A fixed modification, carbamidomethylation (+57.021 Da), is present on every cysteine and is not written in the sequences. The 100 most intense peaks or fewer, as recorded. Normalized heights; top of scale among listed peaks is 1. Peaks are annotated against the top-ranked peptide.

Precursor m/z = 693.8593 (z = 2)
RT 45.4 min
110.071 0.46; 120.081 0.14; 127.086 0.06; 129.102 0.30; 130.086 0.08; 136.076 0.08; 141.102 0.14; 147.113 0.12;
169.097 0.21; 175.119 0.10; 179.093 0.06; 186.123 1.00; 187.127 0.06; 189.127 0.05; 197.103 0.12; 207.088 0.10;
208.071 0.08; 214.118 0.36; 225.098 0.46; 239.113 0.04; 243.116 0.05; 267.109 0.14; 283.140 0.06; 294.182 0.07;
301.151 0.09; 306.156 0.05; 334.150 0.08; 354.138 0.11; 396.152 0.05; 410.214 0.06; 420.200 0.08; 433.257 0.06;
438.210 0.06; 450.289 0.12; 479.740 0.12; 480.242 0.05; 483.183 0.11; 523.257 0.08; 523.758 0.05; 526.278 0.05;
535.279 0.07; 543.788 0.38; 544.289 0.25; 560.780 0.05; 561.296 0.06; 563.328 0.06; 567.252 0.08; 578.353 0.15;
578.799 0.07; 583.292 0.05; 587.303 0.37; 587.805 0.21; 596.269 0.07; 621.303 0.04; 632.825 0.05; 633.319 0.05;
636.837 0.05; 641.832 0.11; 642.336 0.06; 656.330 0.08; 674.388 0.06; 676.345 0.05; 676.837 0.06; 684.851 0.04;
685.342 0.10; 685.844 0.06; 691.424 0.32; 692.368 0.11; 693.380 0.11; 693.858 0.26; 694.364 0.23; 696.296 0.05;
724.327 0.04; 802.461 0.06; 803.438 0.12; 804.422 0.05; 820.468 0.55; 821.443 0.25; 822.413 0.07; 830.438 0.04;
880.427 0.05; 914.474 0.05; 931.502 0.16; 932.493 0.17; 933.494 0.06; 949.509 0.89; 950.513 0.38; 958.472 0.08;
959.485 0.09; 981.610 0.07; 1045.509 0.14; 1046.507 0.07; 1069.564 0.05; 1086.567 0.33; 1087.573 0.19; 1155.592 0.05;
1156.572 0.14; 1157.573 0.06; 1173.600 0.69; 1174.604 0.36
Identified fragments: 147.113 = y1 +K, 294.182 = y2 +F, 691.424 = y5 +LQR, 820.468 = y6 +E, 949.509 = y7 +E, 1086.567 = y8 +H, 543.788 = y8^2+, 1173.600 = y9 +S, 587.303 = y9^2+, 636.837 = y10^2+ +V, 214.118 = b2 +NV, 301.151 = b3 +S, 438.210 = b4 +H, 567.252 = b5 +E, 696.296 = b6 +E, 129.102 = y1-H2O, 130.086 = y1-NH3, 433.257 = y3-NH3, 802.461 = y6-H2O, 803.438 = y6-NH3, 931.502 = y7-H2O, 535.279 = y8-NH3^2+, 1155.592 = y9-H2O, 1156.572 = y9-NH3, 283.140 = b3-H2O, 420.200 = b4-H2O, 186.123 = a2, 410.214 = a4, 684.851 = precursor-H2O^2+, 685.342 = precursor-NH3^2+, 693.858 = precursor^2+, 197.103 = int(SH-CO), 207.088 = int(SH-H2O), 225.098 = int(SH), 239.113 = int(HE-CO), 267.109 = int(HE), 396.152 = int(HEE), 483.183 = int(SHEE), 110.071 = Imm-H, 120.081 = Imm-F, 187.127 = a2 isotope, 544.289 = y8^2+ isotope, 587.805 = y9^2+ isotope, 685.844 = precursor-NH3^2+ isotope, 694.364 = precursor^2+ isotope, 950.513 = y7 isotope, 1087.573 = y8 isotope, 1157.573 = y9-NH3 isotope, 1174.604 = y9 isotope
Best match: NVSHEELQRFK (very high, 99%)
Calculated mass: 1385.7052 Da
Mass error: -0.8 ppm
Matched intensity: 72%
Precursor neutral mass: 1385.704 Da

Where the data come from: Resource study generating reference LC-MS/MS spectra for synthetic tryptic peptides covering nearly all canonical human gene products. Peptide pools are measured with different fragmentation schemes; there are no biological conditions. Recorded for this sample: run type: standard. The peptide ions were fragmented by HCD. Origin: chemical peptide synthesis.